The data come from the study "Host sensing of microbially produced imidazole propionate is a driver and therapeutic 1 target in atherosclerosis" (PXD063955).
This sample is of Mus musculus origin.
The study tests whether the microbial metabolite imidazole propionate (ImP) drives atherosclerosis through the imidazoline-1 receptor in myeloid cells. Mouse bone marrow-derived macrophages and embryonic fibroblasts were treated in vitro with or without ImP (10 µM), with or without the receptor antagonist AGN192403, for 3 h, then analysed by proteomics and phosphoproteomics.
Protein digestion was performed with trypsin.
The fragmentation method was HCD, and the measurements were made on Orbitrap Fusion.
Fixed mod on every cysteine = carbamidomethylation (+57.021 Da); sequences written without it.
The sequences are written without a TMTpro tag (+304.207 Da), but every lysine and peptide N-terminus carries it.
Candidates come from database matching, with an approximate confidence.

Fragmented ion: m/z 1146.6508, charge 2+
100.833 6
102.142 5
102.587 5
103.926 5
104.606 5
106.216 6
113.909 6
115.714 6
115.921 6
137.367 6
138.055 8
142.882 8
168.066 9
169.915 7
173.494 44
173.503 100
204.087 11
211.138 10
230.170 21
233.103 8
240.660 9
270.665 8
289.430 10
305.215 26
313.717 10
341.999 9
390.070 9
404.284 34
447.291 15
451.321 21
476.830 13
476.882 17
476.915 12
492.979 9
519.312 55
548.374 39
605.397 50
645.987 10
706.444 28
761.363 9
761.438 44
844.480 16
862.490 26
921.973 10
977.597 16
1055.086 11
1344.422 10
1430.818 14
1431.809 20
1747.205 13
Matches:
1) VDIETPNLEGTLTGPK 0.99
PTMs: only the fixed ones
Chemical formula: C89[13C]14H172N20[15N]4O33
Theoretical neutral mass: 2291.2870 Da
Mass error: +0.0 ppm
Explained intensity: 46%
From protein: AHNAK nucleoprotein (Ahnak, E9Q616)
Order not fixed by the main ion series: I3-E4, P6-E9, G10-L12
Marked peaks: 305.215: cleaved tag, 404.284: b1, 451.321: y1, 519.312: b2, 548.374: y2, 605.397: y3, 706.444: y4, 761.438: b4, 844.480: b5-H2O, 862.490: b5, 977.597: y7, 1430.818: y11, 1431.809: y11 isotope